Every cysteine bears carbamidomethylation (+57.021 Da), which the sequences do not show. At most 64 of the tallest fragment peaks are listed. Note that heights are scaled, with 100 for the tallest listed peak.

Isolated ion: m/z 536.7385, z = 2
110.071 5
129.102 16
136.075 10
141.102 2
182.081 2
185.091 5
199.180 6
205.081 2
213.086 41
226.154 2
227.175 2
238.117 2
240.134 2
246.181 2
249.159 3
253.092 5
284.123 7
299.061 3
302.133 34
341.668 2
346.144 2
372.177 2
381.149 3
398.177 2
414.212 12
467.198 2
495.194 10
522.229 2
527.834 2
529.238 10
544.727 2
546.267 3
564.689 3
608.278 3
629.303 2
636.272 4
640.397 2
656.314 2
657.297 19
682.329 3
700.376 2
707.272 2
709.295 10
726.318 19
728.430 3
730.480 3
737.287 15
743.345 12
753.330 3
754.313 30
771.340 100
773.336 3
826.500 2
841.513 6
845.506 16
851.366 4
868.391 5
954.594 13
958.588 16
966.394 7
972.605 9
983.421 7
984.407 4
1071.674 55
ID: YLHDQNPDA (confidence 99%)
Modifications: none
Molecular formula: C46H65N13O17
Monoisotopic mass: 1071.4621 Da
Precursor mass error: +0.3 ppm
Cleavages seen: 6 of 8
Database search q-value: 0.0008
Protein match: Coatomer subunit epsilon (COPE, O14579)
Location: 127-135
Annotated peaks: 205.08 is y2 | 302.13 is y3 | 414.21 is b3 | 529.24 is b4 | 657.30 is b5 | 771.34 is b6 | 868.39 is b7 | 983.42 is b8 | 284.12 is y3-H2O | 753.33 is b6-H2O | 754.31 is b6-NH3 | 851.37 is b7-NH3 | 966.39 is b8-NH3 | 249.16 is a2 | 629.30 is a5 | 743.35 is a6 | 185.09 is int PD-CO | 213.09 is int PD | 253.09 is int HD | 381.15 is int HDQ | 495.19 is int HDQN | 110.07 is imm. H | 136.08 is imm. Y

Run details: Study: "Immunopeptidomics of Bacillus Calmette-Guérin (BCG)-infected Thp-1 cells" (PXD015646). These peptides were analyzed without prior protease digestion. Instrument: Orbitrap Fusion Lumos.